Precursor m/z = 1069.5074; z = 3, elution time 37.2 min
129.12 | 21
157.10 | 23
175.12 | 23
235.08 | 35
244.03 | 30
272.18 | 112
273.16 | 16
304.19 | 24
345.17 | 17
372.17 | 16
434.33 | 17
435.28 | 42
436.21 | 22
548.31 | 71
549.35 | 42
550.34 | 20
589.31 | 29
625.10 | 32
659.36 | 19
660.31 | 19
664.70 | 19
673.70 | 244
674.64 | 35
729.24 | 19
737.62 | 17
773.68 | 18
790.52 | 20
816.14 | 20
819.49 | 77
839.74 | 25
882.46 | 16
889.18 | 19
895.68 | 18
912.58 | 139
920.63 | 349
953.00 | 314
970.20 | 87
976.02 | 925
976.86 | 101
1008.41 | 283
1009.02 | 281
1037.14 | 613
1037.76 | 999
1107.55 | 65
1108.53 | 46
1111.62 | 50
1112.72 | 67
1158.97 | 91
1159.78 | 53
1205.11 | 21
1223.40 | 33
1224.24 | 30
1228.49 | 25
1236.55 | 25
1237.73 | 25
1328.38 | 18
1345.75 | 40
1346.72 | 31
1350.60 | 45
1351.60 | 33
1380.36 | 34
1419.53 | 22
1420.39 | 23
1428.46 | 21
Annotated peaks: 175.12 (y1), 272.18 (y2), 589.31 (y5), 912.58 (y8), 1111.62 (y10), 625.10 (y11²⁺), 1345.75 (y12), 673.70 (y12²⁺), 1158.97 (y22²⁺), 1223.40 (y23²⁺), 976.02 (y27³⁺), 1008.41 (y28³⁺), 1112.72 (b21²⁺), 1419.53 (b28-H3PO4²⁺), 1037.14 (parent-H3PO4³⁺), 1346.72 (y12 13C)
Sequences that fit:
  LAPS(+79.97)PSEEPRQASGSSAEPHQAPLLSTEPR	45%
  LAPSPS(+79.97)EEPRQASGSSAEPHQAPLLSTEPR	20%
  LAPSPSEEPRQASGSS(+79.97)AEPHQAPLLSTEPR	10%
  LAPSPSEEPRQASGS(+79.97)SAEPHQAPLLSTEPR	10%
The peaks do not settle the modification site.
Precursor neutral mass: 3205.500 Da

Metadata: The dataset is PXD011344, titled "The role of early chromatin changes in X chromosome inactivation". Sample origin: Mus musculus. Digested with trypsin. Which instrument and fragmentation? Orbitrap Fusion and HCD. Fragment tolerance: 0.5 m/z.